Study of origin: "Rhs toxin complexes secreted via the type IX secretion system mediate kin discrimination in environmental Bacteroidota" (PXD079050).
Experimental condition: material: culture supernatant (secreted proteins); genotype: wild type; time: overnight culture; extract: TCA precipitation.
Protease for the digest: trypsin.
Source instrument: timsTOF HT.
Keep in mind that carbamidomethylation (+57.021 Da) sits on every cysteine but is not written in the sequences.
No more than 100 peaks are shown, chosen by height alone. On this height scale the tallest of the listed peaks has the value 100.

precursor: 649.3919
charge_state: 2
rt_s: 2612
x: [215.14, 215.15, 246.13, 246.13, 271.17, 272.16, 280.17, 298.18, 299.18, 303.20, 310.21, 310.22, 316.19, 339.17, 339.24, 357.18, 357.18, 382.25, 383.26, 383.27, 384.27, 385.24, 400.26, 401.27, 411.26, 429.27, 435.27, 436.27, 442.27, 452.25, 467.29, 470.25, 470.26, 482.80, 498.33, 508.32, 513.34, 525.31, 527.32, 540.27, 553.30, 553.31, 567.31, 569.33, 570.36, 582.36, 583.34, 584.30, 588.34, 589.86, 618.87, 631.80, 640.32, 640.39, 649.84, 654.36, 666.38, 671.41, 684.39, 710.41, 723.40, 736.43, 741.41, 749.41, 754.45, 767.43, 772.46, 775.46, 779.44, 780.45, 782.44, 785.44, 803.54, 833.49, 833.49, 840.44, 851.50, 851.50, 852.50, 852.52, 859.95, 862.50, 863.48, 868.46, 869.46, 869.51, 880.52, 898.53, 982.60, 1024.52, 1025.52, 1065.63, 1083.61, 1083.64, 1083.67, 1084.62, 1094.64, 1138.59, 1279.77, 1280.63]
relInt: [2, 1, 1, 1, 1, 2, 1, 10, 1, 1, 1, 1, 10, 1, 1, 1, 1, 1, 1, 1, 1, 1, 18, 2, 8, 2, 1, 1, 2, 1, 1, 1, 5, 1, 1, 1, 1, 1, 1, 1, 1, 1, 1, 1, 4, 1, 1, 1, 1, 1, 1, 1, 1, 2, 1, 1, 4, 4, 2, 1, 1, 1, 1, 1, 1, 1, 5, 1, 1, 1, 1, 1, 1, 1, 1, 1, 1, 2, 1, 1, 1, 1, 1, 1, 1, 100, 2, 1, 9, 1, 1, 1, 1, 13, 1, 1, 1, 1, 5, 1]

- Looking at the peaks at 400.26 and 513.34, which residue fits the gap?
  The match is leucine or isoleucine (L/I): gap 113.08, residue mass 113.08.

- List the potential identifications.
  TLTLPTTGIPVGK - 99%

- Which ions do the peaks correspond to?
  215.14: b2; 272.16: TGI internal; 298.18: b3-H2O; 303.20: y3; 316.19: b3; 357.18: PTTG internal; 400.26: y4; 401.27: a4; 411.26: b4-H2O; 429.27: b4; 470.26: PTTGI internal; 482.80: y10-H2O(2+); 508.32: b5-H2O; 513.34: y5; 567.31: PTTGIP internal; 570.36: y6; 589.86: y12-H2O(2+); 640.39: prec-H2O(2+); 671.41: y7; 710.41: b7-H2O; 754.45: y8-H2O; 767.43: b8-H2O; 772.46: y8; 785.44: b8; 851.50: y9-H2O; 869.51: y9; 880.52: b9-H2O; 898.53: b9; 982.60: y10; 1065.63: y11-H2O; 1083.64: y11; 1094.64: b11

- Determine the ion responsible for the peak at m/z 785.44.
  Ion b8 is the peak at m/z 785.44: the first 8 residues (TLTLPTTG), charge 1+.

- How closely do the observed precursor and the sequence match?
  The error is +3.0 ppm relative to the theoretical m/z of 649.3899.